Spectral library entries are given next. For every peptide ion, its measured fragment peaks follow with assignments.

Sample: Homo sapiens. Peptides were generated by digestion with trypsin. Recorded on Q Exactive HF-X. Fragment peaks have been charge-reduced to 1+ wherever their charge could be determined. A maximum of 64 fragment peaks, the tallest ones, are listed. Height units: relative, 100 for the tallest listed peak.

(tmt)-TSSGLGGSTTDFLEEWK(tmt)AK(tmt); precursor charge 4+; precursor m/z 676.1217
101.071 6
102.055 7 imm(E)
110.072 24
120.081 50 imm(F)
136.076 19
143.118 5
153.066 6
159.092 13 imm(W)
171.077 12
173.150 9
175.120 14
176.160 6
184.072 7
185.093 11
188.160 5
217.083 6 int TD
230.171 100 whole tag
235.109 6 int DF-CO
247.198 8
248.182 16
263.103 6 int DF
313.245 5
331.219 9 b(1)+
343.255 9
358.230 7
364.151 5 int TDF
369.142 5
376.277 40 y(1)+
386.261 6
418.251 7 b(2)+
447.314 32 y(2)+
471.313 8
473.330 23
495.830 17 y(4)++
505.284 13 b(3)+
534.311 5 a(4)+
544.295 7 b(4)-H2O+
562.306 76 b(4)+
584.399 5
647.395 20
732.411 33 b(6)+
761.438 14 a(7)+
789.433 35 b(7)+
804.574 25 y(3)+
858.455 14 b(8)-H2O+
876.467 12 b(8)+
959.502 7 b(9)-H2O+
991.656 27
1042.541 6
1060.553 5 b(10)-H2O+
1093.623 10
1101.685 6 y(5)-H2O+
1119.697 40 y(5)+
1193.588 9 b(11)+
1194.680 6
1205.700 6
1230.729 10 y(6)-H2O+
1248.740 62 y(6)+
1351.801 52
1354.777 5
1361.827 41 y(7)+
1509.896 38
1624.925 25
1725.970 14
Conf.: 99%

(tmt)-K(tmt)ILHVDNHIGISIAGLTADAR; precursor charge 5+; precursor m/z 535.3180
110.071 28 imm(H)
120.081 9
136.076 3
143.118 8 int IG-CO
145.097 5 int TA-CO
158.093 8 y(1)-NH3+
171.113 3 int IG
173.093 4 int TA
173.129 3
175.119 18 y(1)+
229.130 5 y(2)-NH3+
230.171 7 whole tag
246.157 61 y(2)+
248.181 3
258.145 3 int GIS
259.141 7
276.168 25
288.120 2 int TAD
344.157 3 y(3)-NH3+
361.184 13 y(3)+
376.277 3
432.221 15 y(4)+
457.289 3
517.245 7
533.269 33 y(5)+
587.429 4 b(1)+
667.399 4
685.364 7 y(7)-H2O+
685.410 5
700.513 5 b(2)+
703.375 11 y(7)+
756.403 4 y(8)-H2O+
774.412 4 y(8)+
813.598 10 b(3)+
864.576 4
922.663 4 a(4)+
950.657 15 b(4)+
1049.726 5 b(5)+
1069.627 7
1137.673 4
1164.753 36 b(6)+
1194.694 11
1250.801 5 a(7)+
1278.797 57 b(7)+
1341.762 6
1352.824 4
1370.835 24
1387.860 100 a(8)+
1398.832 11 b(8)-NH3+
1415.855 86 b(8)+
1452.870 8
1500.948 18 a(9)+
1528.940 17 b(9)+
1568.938 8 b(10)-NH3+
1585.962 64 b(10)+
1671.051 14 a(11)+
1699.047 10 b(11)+
1751.045 4
1758.085 4 a(12)+
1768.067 47 b(12)-H2O+
1786.078 18 b(12)+
1853.157 3
1871.167 3
1881.151 2 b(13)-H2O+
Conf.: 99%